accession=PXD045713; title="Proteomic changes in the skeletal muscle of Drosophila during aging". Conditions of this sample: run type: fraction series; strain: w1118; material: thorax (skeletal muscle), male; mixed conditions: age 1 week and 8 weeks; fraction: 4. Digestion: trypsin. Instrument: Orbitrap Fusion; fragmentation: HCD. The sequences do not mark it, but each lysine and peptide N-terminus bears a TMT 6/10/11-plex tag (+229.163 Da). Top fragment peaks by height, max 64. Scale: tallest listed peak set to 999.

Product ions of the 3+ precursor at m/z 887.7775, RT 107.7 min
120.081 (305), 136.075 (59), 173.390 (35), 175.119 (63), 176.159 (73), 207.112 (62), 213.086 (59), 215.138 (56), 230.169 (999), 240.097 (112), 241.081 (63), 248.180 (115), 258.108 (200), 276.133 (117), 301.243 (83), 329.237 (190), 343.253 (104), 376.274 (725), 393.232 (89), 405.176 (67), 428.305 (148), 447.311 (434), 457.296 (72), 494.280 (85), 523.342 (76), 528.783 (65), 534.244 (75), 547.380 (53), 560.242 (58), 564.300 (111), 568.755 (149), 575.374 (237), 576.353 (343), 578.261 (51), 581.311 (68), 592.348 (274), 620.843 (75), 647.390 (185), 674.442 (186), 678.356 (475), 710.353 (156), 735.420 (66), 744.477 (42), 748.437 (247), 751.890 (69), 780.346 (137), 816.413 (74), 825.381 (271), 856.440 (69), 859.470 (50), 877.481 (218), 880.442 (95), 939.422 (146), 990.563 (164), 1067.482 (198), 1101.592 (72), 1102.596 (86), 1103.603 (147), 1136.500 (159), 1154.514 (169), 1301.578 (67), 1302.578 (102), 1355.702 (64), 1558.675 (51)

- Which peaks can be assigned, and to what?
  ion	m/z
y1	376.274
y2	447.311
y3	576.353
y4	647.390
y5	748.437
y6	877.481
y7	990.563
b1	393.232
b2	494.280
b3	581.311
b4	710.353
b5	825.381
b6	939.422
b7	1067.482
b8	1154.514
b9	1301.578
b11	1558.675
y6-H2O	859.470
b8-H2O	1136.500
internal QE-H2O	240.097
internal QE	258.108
internal FQ	276.133
internal FQE	405.176
F immonium	120.081
Y immonium	136.075
cleaved tag	230.169
b9+i	1302.578

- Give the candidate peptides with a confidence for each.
  YTSEDNQSFQEIIETAEAK (prob. 0.99)

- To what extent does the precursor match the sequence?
  The theoretical value, m/z 887.7814, yields a relative error of -4.4 ppm.